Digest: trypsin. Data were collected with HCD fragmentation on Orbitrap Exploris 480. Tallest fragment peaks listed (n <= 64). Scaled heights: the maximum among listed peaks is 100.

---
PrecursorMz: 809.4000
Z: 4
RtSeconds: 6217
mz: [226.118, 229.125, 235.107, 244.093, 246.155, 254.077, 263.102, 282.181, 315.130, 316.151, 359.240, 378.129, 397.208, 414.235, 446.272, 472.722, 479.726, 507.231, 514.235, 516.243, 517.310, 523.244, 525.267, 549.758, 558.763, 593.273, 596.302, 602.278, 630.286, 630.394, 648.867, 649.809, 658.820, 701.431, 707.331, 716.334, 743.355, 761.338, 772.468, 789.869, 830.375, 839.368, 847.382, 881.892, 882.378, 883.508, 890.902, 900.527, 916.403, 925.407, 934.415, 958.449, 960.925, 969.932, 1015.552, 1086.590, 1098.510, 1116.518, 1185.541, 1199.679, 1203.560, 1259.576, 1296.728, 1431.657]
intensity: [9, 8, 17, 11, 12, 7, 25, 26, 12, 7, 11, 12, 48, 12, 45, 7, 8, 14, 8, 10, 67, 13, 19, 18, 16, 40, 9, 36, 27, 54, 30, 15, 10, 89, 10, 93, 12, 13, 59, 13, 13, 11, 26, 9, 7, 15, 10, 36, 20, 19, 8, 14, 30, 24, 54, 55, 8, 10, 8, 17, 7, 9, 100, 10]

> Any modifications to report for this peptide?
None to report.

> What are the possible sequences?
TAPQHHASGASASLDFDSSAPLADQAALASLAR - 0.99

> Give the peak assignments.
1296.728 is y13+ | 716.334 is b15++ | 701.431 is y7+ | 517.310 is y5+ | 772.468 is y8+ | 1086.590 is y11+ | 630.394 is y6+ | 1015.552 is y10+ | 397.208 is internal-PLAD | 446.272 is y4+ | 593.273 is b13-H2O++ | 900.527 is y9+ | 602.278 is b13++ | 648.867 is y13++ | 960.925 is b20-H2O++ | 282.181 is internal-APL | 847.382 is b17++ | 263.102 is internal-DF | 969.932 is b20++ | 525.267 is internal-PLADQ | 925.407 is b19-H2O++ | 549.758 is b12-H2O++ | 1199.679 is y12+ | 235.107 is internal-DF-CO | 558.763 is b12++ | 649.809 is b14-H2O++ | 958.449 is b10+ | 789.869 is b16++ | 523.244 is b11++ | 743.355 is b7+ | 315.130 is internal-ADQ | 378.129 is internal-DFD | 246.155 is y2+ | 244.093 is internal-DQ | 359.240 is y3+ | 1431.657 is b15+ | 1116.518 is b12+ | 658.820 is b14++ | 890.902 is b18++ | 707.331 is b15-H2O++ | 226.118 is internal-PQ | 596.302 is internal-PLADQA | 881.892 is b18-H2O++ | 479.726 is b10++ | 514.235 is b11-H2O++ | 934.415 is b19++ | 1098.510 is b12-H2O+ | 1185.541 is b13-H2O+ | 316.151 is internal-SLD | 882.378 is b18-NH3++ | 1203.560 is b13+

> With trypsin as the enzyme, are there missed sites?
None present.

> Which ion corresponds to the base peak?
Identity of m/z 1296.728: y13+ - the last 13 residues (PLADQAALASLAR), charge 1+.

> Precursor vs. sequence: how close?
Computed m/z 809.3998, giving +0.2 ppm error.